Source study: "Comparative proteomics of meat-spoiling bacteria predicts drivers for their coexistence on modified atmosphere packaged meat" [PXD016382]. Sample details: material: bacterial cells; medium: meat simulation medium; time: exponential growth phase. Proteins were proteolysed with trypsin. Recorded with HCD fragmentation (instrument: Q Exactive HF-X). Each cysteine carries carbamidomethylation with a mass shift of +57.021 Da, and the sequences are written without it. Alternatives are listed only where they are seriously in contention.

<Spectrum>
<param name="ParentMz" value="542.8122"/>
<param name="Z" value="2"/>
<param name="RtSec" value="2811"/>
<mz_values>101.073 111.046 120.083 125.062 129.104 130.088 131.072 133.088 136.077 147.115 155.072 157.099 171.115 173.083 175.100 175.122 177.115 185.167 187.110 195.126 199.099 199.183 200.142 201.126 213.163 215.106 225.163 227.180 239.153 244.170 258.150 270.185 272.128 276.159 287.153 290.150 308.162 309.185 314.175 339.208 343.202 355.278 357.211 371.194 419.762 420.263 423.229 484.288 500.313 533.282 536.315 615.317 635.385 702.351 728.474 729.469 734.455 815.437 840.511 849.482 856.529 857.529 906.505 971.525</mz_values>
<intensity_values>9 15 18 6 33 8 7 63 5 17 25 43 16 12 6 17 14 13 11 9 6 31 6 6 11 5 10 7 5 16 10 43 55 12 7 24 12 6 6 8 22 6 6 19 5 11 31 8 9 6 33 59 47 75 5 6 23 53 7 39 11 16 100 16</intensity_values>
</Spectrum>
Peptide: LGVLSPIDDR (high, 99%)
Molecular formula: C47H81N13O16
Source protein: Isoleucine--tRNA ligase (ileS, A0AAW8R899)
Species: Carnobacterium divergens
Observed mass: 1083.610 Da
Peaks accounted for: 175.122 y1; 290.150 y2; 615.317 y5; 308.162 y5^2; 702.351 y6; 815.437 y7; 971.525 y9; 171.115 b2; 270.185 b3